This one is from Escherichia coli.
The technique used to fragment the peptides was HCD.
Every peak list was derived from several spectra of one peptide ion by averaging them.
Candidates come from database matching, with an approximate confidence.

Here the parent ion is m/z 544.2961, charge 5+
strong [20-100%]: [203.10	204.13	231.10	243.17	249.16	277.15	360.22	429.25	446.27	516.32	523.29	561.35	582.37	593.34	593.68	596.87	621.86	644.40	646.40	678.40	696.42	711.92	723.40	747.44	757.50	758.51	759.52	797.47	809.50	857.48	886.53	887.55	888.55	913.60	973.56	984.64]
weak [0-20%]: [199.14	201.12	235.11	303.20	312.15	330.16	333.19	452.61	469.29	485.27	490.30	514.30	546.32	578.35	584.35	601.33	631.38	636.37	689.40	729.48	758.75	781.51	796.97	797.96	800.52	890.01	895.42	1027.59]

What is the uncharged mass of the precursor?
Multiplying (m/z − 1.00728) by 5 gives a neutral mass of 2716.444 Da.

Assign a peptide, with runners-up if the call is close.
TENVSEHSLQVAMVAHALAAIKNRK, confident

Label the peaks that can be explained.
203.10 a2
231.10 b2
561.35 y10(2+)
596.87 y11(2+)
646.40 y12(2+)
711.92 y13(2+)
729.48 y6
747.44 y14(2+)
758.75 y21(3+)
796.97 y15(2+)
797.47 y15(2+) isotope
797.96 y15(2+) 2nd isotope
800.52 y7
913.60 y8
984.64 y9

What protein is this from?
5'-deoxynucleotidase YfbR (yfbR, P76491), residues 27 to 51.

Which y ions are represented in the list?
y6, y7, y8, y9, y10, y11, y12, y13, y14, y15 and y21.